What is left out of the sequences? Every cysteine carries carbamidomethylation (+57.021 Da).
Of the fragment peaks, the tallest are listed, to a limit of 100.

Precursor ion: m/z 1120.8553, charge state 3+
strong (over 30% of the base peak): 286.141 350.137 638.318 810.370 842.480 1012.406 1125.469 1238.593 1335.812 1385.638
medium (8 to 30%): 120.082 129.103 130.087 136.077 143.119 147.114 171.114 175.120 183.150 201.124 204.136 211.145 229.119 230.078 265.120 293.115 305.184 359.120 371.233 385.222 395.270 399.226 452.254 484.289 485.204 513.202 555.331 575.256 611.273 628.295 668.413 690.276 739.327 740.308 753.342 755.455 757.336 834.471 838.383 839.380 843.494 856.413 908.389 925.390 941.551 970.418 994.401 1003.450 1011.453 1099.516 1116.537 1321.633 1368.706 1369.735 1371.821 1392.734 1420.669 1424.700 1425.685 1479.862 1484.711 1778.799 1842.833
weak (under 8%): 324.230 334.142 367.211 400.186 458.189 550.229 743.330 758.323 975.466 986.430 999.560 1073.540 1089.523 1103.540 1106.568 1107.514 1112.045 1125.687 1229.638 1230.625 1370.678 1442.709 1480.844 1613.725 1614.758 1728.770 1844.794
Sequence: YEGYPSGSM(+15.99)VDFACDADGSPILAVSSLAVHTK (prob. 90%)
Calculated mass: 3359.5326 Da
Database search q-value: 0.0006
Precursor neutral mass: 3359.544 Da
Order taken from the database: Y1-E2, P5-D17, G18-S19, P20-A23, H30-T31
Fragment matches: 120.082 = immonium F, 129.103 = y1-H2O+, 130.087 = y1-NH3+, 136.077 = immonium Y, 147.114 = y1+, 265.120 = a2+, 293.115 = b2+, 324.230 = internal PIL, 334.142 = internal DFA, 350.137 = b3+, 359.120 = internal DADG, 367.211 = y3-H2O+, 371.233 = internal LAVS, 385.222 = y3+, 395.270 = internal PILA, 484.289 = y4+, 485.204 = a4+, 513.202 = b4+, 555.331 = y5+, 575.256 = internal PSGSM(+15.99)V, 668.413 = y6+, 755.455 = y7+, 842.480 = y8+, 941.551 = y9+, 1335.812 = y13+, 1424.700 = y28++, 1479.862 = y15+

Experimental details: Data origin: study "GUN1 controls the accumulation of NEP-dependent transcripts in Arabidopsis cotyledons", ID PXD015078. Sample origin: Arabidopsis thaliana. Sample details: strain: Col-0; genotype: wild type; material: seedlings (cotyledons); treatment: lincomycin; time: 6 days after sowing; extract: soluble protein fraction. Proteolysis: trypsin. Data acquired on Q Exactive.